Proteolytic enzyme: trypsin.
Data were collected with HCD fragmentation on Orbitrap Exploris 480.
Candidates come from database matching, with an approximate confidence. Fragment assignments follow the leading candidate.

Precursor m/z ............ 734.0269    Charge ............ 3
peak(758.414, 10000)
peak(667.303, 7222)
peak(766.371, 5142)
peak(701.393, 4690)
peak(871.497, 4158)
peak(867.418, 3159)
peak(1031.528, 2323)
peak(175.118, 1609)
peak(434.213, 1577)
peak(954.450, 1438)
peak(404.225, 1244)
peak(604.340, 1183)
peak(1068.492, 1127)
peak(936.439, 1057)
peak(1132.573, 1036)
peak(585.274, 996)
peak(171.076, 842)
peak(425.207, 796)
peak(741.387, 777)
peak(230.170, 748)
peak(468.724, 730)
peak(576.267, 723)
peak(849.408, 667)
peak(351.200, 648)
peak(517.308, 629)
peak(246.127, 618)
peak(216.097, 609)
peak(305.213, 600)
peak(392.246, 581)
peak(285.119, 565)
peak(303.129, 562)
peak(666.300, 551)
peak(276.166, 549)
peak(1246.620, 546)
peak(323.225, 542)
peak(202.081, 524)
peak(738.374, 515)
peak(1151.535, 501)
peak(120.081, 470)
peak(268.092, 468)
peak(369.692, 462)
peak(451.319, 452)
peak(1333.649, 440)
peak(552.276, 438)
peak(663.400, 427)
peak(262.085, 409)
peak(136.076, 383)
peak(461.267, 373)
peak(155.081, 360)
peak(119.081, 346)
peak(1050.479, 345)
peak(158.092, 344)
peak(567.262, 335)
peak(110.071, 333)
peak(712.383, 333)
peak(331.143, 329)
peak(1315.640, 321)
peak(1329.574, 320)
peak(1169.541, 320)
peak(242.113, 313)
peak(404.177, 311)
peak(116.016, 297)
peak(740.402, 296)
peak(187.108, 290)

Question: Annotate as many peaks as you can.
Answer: y1 +R (175.118), y2 +T (276.166), y3 +Q (404.225), y4 +I (517.308), y5 +S (604.340), y6 +P (701.393), y6^2 (351.200), y7 +G (758.414), y8 +L (871.497), y9 +C(+57.02) (1031.528), y10 +T (1132.573), y11 +N (1246.620), y12 +S (1333.649), b1 +(+304.21)-S (392.246), b2 +C(+57.02) (552.276), b3 +D (667.303), b4 +V (766.371), b5 +T (867.418), b6 +S (954.450), b7 +N (1068.492), b8 +T (1169.541), b9 +C(+57.02) (1329.574), y1-NH3 (158.092), y7-H2O (740.402), y7-NH3 (741.387), y12-H2O (1315.640), b5-H2O (849.408), b6-H2O (936.439), b7-H2O (1050.479), b8-H2O (1151.535), a4 (738.374), internal GP (155.081), internal SN (202.081), internal NT (216.097), internal GPS (242.113), internal TC(+57.02) (262.085), internal TSN-H2O (285.119), internal TSN (303.129), internal C(+57.02)LG (331.143), internal TSNT (404.177), intact tag (305.213)

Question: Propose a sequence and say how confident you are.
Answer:
* (+304.21)-SC(+57.02)DVTSNTC(+57.02)LGPSIQTR [0.99]

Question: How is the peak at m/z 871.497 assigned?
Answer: The peak at m/z 871.497 comes from y8, that is, the last 8 residues (LGPSIQTR), charge 1+.

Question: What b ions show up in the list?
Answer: b1, b2, b3, b4, b5, b6, b7, b8 and b9.

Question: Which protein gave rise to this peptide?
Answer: Thrombospondin-2 (THBS2, P35442), residues 407 to 423.

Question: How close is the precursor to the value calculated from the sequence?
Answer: The m/z calculates to 734.0268, so the error is +0.2 ppm.